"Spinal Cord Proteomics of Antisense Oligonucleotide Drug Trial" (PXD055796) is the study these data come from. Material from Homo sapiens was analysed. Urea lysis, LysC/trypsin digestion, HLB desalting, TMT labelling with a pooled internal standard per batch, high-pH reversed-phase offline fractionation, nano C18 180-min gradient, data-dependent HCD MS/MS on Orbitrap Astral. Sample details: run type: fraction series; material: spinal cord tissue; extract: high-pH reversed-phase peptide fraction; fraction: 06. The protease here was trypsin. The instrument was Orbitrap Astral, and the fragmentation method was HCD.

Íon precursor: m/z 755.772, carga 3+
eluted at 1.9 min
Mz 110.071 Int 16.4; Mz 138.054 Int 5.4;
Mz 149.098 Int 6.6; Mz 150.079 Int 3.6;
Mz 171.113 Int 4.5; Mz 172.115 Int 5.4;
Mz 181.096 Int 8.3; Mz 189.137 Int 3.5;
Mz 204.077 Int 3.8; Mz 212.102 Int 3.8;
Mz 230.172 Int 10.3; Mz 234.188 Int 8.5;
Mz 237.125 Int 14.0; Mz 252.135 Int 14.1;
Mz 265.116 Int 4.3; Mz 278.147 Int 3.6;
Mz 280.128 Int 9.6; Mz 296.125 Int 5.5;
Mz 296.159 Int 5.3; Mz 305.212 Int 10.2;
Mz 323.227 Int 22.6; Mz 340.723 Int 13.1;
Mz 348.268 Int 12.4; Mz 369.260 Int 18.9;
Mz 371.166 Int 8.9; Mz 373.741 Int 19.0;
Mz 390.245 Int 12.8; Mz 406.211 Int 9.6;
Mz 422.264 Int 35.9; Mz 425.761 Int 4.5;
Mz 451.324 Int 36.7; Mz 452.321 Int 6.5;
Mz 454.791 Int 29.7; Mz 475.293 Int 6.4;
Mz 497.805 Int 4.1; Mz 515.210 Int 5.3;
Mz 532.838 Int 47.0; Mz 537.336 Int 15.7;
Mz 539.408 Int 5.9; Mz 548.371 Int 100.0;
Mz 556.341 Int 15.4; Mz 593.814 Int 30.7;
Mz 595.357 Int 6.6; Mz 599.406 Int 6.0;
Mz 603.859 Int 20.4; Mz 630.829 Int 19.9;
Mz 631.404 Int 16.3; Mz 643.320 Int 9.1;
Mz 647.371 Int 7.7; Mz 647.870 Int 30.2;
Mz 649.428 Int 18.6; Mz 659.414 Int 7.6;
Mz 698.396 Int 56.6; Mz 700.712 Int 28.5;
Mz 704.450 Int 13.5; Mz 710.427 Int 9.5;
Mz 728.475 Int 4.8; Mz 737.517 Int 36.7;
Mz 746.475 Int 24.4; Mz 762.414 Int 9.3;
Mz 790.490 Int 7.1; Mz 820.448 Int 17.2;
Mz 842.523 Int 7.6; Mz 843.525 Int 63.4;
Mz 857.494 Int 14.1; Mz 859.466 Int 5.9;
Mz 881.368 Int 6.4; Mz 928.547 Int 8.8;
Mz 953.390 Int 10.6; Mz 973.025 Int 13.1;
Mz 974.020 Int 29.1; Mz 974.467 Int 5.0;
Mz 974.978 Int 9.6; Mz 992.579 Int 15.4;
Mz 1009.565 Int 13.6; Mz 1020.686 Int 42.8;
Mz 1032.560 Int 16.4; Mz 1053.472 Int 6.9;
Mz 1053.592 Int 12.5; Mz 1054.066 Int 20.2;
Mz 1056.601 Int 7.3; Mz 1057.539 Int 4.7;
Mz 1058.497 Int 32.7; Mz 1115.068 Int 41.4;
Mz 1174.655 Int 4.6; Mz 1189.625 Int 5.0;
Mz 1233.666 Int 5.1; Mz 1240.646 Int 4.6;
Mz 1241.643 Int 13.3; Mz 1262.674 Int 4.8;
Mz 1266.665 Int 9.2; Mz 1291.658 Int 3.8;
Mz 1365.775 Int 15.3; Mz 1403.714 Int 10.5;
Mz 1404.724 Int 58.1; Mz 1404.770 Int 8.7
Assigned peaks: 451.324 is y1 +K[TMTpro], 548.371 is y2 +P, 649.428 is y3 +T, 746.475 is y4 +P, 373.741 is y4++, 843.525 is y5 +P, 422.264 is y5++, 737.517 is b1 +[TMTpro]-K[TMTpro], 369.260 is b1++, 454.791 is b3++ +GN, 603.859 is b6++ +SPN, 647.371 is b7++ +S, 859.466 is b11++, 631.404 is y3-H2O, 728.475 is y4-H2O, 1404.770 is b8-H2O, 278.147 is internal PPT-H2O, 296.159 is internal PPT, 305.212 is cleaved tag
Likeliest peptide: [TMTpro]-K[TMTpro]GNSPNSEPPTPK[TMTpro]
Certainty: near certain, 99%
Runners-up: none close
Modified residues: a TMTpro tag on the N-terminus, a TMTpro tag on K1 and a TMTpro tag on K13
Monoisotopic mass: 2264.2946 Da
Matched intensity: 31%
Source protein: Protein PRRC2A (PRRC2A, P48634)
Protein positions: 377-389
Organism: Homo sapiens
Precursor neutral mass: 2264.294 Da